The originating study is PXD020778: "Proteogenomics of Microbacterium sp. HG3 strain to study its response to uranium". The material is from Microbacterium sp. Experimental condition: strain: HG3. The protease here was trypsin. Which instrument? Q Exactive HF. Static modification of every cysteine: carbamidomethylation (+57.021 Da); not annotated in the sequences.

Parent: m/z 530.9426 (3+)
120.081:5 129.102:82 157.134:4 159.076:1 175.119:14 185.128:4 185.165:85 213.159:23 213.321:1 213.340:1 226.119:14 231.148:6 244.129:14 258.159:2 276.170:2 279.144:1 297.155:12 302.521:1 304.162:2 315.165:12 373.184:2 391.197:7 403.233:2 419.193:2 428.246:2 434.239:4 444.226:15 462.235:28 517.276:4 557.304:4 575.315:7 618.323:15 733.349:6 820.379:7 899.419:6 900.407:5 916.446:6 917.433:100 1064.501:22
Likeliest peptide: VLADKFPSDTNVQ[+0.9840]R (0.98)
Modified residues: deamidation on Q13
Molecular formula: C69H111N19O24
Share of listed intensity explained: 69%
Cleavages seen: 10 of 13
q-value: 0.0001
Peaks accounted for: 917.43 y8+; 185.17 a2+; 462.24 internal-ADKF; 213.16 b2+; 1064.50 y9+; 618.32 y5+; 244.13 internal-DK; 175.12 y1+; 315.17 internal-ADK; 820.38 y7+; 391.20 internal-DKF; 733.35 y6+; 899.42 y8-H2O+; 120.08 imm(F); 900.41 y8-NH3+; 185.13 internal-LA; 157.13 internal-LA-CO; 517.28 y4+; 304.16 y2+; 276.17 internal-KF; 403.23 y3+